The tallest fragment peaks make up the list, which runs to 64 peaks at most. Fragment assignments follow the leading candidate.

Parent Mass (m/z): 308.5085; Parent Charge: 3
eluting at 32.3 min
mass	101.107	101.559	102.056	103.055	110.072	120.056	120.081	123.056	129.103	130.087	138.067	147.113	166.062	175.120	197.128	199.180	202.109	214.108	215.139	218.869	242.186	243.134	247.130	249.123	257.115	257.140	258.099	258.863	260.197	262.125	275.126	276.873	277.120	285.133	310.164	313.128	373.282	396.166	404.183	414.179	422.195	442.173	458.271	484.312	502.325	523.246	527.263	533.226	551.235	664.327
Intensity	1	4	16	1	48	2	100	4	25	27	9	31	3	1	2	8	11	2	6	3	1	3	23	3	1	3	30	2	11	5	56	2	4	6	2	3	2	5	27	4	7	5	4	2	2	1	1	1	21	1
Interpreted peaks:
* 120.081 = F immonium
* 275.126 = b_2
* 110.072 = H immonium
* 147.113 = y_1
* 404.183 = b_3-H2O
* 130.087 = y_1-NH3
* 129.103 = y_1-H2O
* 247.130 = a_2
* 551.235 = b_4
* 102.056 = E immonium
* 260.197 = y_2
* 138.067 = b_2++
* 422.195 = b_3
* 285.133 = int HF
* 215.139 = int EL-CO
* 396.166 = int HFE-H2O
* 277.120 = int FE
* 414.179 = int HFE
* 243.134 = int EL
* 249.123 = int FE-CO
* 257.140 = int HF-CO
* 373.282 = y_3
* 484.312 = y_4-H2O
* 502.325 = y_4
* 664.327 = b_5
* 242.186 = y_2-H2O
* 257.115 = b_2-H2O
* 533.226 = b_4-H2O
* 527.263 = int HFEL
* 523.246 = a_4
* 101.107 = K immonium
Proposed peptide: HHFELIK - 99%
Mods: none; Elemental formula: C44H66N12O10; Calculated mass: 922.5025 Da; Error: +1.3 ppm; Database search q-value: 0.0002; Protein: Urocanate hydratase (hutU, S5ZXF6); Measured neutral mass: 922.504 Da

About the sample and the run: The sample: organism: Treponema pedis; material: cell pellet. Proteolysis was carried out with trypsin. Acquired on Q Exactive.